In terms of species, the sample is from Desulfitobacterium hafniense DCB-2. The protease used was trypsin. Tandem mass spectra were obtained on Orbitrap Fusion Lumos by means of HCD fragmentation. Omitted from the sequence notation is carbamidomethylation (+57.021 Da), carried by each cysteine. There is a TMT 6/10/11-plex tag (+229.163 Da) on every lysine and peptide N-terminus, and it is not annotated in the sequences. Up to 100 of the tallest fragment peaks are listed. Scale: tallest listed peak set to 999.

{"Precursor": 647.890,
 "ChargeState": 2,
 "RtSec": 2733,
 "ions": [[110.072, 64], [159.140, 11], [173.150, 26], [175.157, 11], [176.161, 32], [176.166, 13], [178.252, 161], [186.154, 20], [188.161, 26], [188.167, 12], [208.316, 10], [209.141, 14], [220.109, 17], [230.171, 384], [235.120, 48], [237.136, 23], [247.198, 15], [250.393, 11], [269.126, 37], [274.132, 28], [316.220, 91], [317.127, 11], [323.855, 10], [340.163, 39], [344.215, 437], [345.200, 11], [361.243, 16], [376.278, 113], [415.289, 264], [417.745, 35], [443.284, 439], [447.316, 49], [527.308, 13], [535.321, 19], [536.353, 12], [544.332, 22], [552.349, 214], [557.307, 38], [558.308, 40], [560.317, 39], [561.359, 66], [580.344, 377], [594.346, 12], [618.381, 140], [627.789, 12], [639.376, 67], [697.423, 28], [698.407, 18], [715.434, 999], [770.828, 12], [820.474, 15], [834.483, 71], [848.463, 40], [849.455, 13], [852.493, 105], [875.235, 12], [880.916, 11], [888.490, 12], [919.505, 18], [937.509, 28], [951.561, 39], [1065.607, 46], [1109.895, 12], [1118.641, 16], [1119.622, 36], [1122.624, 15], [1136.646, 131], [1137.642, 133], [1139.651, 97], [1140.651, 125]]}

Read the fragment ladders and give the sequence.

The neutral mass of the precursor (m/z 647.890, 2+) is 1293.765 Da.

The y ions, taken from the C-terminus, build up from water plus a proton (19.018):
y1 376.278: +357.260 = K(+229.16)
y2 447.316: +71.038 = A
y3 561.359: +114.043 = N
y4 618.381: +57.022 = G
y5 715.434: +97.053 = P
y6 852.493: +137.059 = H
y7 951.561: +99.068 = V
Last y ion to whole peptide (MH+): 343.21 = N with the terminal +229.16

b series, read from the N-terminus, starting from a proton (1.007):
b1 344.215: +343.208 = N with the terminal +229.16
b2 443.284: +99.069 = V
b3 580.344: +137.060 = H
b 848.463: +268.119 = a gap that may be H + M (this step gives no order)
b 919.505: +71.042 = A
How far from the last b ion to MH+ minus water? 357.26 = K(+229.16)

Peptide matched to the spectrum: NVHPGNAK, computed mass 1293.756 Da.

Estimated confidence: 99%
Assignments:
- immonium H, 110.072
- internal VH-CO, 209.141
- whole tag, 230.171
- internal HP, 235.120
- internal VH, 237.136
- internal PGN, 269.126
- a1+, 316.220
- internal PGNA, 340.163
- b1+, 344.215
- y1+, 376.278
- a2+, 415.289
- b2+, 443.284
- y2+, 447.316
- y3-NH3+, 544.332
- a3+, 552.349
- y3+, 561.359
- b3+, 580.344
- y4+, 618.381
- precursor-NH3++, 639.376
- y5-NH3+, 698.407
- y5+, 715.434
- b6+, 848.463
- y6+, 852.493
- b7+, 919.505
- y7+, 951.561